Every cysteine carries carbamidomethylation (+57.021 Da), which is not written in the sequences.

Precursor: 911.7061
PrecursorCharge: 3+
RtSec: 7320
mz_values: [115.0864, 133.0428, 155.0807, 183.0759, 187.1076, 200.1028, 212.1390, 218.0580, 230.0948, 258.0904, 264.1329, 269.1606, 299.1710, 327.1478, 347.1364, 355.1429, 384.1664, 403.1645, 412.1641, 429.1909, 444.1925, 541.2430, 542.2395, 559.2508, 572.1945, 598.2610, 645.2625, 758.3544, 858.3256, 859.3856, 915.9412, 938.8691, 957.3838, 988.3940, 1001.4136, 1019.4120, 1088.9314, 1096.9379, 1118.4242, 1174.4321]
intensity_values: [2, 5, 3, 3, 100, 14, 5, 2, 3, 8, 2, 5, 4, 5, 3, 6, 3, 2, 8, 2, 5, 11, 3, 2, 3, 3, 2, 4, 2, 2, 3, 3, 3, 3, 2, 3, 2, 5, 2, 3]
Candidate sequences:
- AQVGCEITCPEN[Deamidated]SHYEVCGPPCPA (prob. 99%)
PTMs: deamidation on N12
Chemical formula: C112H169N31O41S4
Monoisotopic mass: 2732.0975 Da
Precursor error: -0.4 ppm
Matched intensity: 81%
Backbone bonds with an ion: 13 of 23
Species: Homo sapiens
Measured neutral mass: 2732.096 Da
Fragment ions: 133.0428: imm C(cam), 155.0807: int GP, 183.0759: b2-NH3, 187.1076: y2, 200.1028: b2, 218.0580: int GC, 230.0948: int CP-CO, 258.0904: int CP, 299.1710: b3, 347.1364: y3, 355.1429: int PPC, 403.1645: int CEI, 412.1641: int CGPP, 444.1925: y4, 541.2430: y5, 598.2610: y6, 645.2625: b6, 758.3544: b7, 859.3856: b8, 938.8691: b16++, 988.3940: b17++, 1001.4136: b9-H2O, 1019.4120: b9, 1096.9379: b19++

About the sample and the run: The sample comes from Homo sapiens. Sample details: material: colorectal tissue, microdissected cells (FFPE); clinical group: adenoma. The fragmentation method was HCD.